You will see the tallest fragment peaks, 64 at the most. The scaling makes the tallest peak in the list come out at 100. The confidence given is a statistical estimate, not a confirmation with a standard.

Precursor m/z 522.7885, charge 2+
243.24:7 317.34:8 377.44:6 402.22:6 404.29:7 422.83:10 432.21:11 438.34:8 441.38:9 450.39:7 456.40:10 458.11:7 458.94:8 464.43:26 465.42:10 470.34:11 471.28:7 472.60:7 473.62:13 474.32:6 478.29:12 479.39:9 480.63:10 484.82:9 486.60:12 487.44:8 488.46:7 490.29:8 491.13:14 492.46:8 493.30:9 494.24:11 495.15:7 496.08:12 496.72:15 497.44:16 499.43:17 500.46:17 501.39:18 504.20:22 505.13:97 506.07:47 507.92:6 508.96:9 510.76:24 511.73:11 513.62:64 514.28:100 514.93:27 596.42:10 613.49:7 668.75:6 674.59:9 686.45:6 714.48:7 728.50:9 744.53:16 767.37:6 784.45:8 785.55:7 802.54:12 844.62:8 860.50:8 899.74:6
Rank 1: NKQEIDKAV
Certainty: very strong, 99%
Monoisotopic mass: 1043.5611 Da
Share of listed intensity explained: 21%
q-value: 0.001
Taxon: Clostridioides difficile
Neutral mass: 1043.562 Da
Peak annotations:
317.34: y3
432.21: y4
674.59: y6
802.54: y7
243.24: b2
500.46: b4
613.49: b5
728.50: b6
784.45: y7-H2O
596.42: b5-NH3
514.28: parent-H2O^2

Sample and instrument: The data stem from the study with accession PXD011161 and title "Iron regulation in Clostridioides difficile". Organism(s): Clostridioides difficile 050-P50-2011. The study examines how Clostridioides difficile adapts to iron limitation and what role the ferric uptake regulator Fur plays, using transcriptomics, proteomics and metabolomics. Wild type and a fur mutant were grown in minimal medium with low (0.2 µM) or high (15 µM) iron and harvested in exponential phase. Digestion protease: trypsin. Data were collected with CID fragmentation on LTQ Orbitrap Elite. Expect fragment mass errors of up to 0.5 m/z.